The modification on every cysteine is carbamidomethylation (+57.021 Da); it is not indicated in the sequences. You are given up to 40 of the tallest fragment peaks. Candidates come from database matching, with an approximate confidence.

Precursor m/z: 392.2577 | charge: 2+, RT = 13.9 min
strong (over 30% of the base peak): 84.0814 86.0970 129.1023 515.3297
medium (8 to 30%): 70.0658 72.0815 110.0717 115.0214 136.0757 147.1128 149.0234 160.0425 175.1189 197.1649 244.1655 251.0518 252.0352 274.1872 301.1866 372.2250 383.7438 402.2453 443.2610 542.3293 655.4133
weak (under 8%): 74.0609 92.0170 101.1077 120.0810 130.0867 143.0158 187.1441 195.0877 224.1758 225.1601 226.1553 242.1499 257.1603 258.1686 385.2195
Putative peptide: KLVAAGPK - secure
PTMs: none; Chemical formula: C36H66N10O9; Mass error: -0.7 ppm; Order not shown by the fragments: none
Annotation:
y1 147.1128
y2 244.1655
y3 301.1866
y4 372.2250
y5 443.2610
y6 542.3293
y7 655.4133
y1-H2O 129.1023
y1-NH3 130.0867
y2-H2O 226.1553
b2-H2O 224.1758
b2-NH3 225.1601
a1 101.1077
prec-NH3^2+ 383.7438
internal VAA 242.1499
imm(P) 70.0658
imm(V) 72.0815
imm(K-NH3) 84.0814
imm(L/I) 86.0970

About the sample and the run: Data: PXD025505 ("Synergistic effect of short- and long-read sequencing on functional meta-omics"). Experimental condition: organism: human gut metagenome; material: feces; clinical group: healthy; extract: protein fraction from sequential DNA/RNA/protein extraction, in-gel tryptic digest. The proteins underwent trypsin digestion. Mass spectrometer used: Q Exactive HF.